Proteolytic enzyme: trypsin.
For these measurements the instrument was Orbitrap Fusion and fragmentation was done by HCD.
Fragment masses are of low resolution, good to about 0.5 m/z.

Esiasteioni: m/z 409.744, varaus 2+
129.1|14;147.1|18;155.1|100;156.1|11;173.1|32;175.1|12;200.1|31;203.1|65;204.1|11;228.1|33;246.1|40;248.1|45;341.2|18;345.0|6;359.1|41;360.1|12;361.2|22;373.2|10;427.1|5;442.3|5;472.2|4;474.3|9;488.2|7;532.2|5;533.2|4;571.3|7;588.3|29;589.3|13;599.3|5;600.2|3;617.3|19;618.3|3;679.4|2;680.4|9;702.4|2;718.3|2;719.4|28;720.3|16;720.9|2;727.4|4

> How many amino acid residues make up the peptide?
It contains 7 residues.

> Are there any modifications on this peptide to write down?
No reportable modification.

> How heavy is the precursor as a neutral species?
Neutral mass = 2 × (m/z − 1.00728) = 817.473 Da.

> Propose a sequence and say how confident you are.
  VMNLITK | almost certain

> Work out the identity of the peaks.
a_2 (203.1); y_2 (248.1); y_5 (588.3); y_6 (719.4); y_3 (361.2); y_1 (147.1); y_6 isotope (720.3); y_1-H2O (129.1); y_5 isotope (589.3); y_4 (474.3); b_3 (345.0); y_6-NH3 (702.4)

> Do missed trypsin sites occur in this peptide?
No missed sites.

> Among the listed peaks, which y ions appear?
y1, y2, y3, y4, y5 and y6.

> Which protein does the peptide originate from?
MGC78939 protein (st13.S, Q6DEC8), residues 364 to 370; it is shared, with other genes numbering 2.

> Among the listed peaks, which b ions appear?
b3.